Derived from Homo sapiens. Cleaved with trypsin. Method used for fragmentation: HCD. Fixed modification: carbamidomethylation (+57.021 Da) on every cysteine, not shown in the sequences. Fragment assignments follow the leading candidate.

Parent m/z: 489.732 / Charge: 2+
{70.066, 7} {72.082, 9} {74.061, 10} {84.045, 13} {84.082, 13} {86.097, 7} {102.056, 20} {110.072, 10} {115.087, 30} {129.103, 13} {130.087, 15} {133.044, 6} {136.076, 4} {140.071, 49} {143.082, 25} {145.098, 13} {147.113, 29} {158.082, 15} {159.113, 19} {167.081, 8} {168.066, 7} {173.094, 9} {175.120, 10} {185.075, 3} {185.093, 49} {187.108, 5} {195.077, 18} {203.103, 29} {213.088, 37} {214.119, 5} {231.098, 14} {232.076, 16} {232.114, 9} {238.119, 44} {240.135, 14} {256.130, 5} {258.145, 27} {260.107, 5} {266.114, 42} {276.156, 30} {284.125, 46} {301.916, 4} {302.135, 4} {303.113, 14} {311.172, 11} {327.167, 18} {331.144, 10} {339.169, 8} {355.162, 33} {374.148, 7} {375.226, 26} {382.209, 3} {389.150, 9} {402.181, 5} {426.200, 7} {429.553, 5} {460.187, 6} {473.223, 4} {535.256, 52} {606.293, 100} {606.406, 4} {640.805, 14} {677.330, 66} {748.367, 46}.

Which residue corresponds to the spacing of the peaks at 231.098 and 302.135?
The peaks are 71.037 apart, matching alanine (A) with residue mass 71.037.

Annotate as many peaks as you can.
y1 +K (147.113); y2 +E (276.156); y3 +V (375.226); y4 +C (535.256); y5 +A (606.293); y6 +A (677.330); y6^2 (339.169); y7 +A (748.367); b2 +ET (231.098); b3 +A (302.135); y1-18 (129.103); y1-17 (130.087); y2-18 (258.145); b2-18 (213.088); b3-18 (284.125); b4-18 (355.162); b5-18 (426.200); a1 (102.056); a2 (203.103); AA-28 internal (115.087); AA internal (143.082); TA-28 internal (145.098); TA internal (173.094); AAA internal (214.119); AC internal (232.076); CV-28 internal (232.114); CV internal (260.107); AAC internal (303.113); ACV internal (331.144); AAAC internal (374.148); CVE internal (389.150); AACV internal (402.181); ACVE internal (460.187); immonium V (72.082); immonium T (74.061); immonium E-18 (84.045); immonium K-17 (84.082); immonium C(cam) (133.044)

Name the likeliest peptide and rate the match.
ETAAACVEK
Probability correct: 99%

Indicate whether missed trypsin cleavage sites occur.
None.

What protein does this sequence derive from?
Translin (TSN, Q15631), residues 220 to 228.

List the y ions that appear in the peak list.
y1, y2, y3, y4, y5, y6 and y7.

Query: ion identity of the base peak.
The identity of the m/z 606.293 peak is y5: the last 5 residues (ACVEK), charge 1+.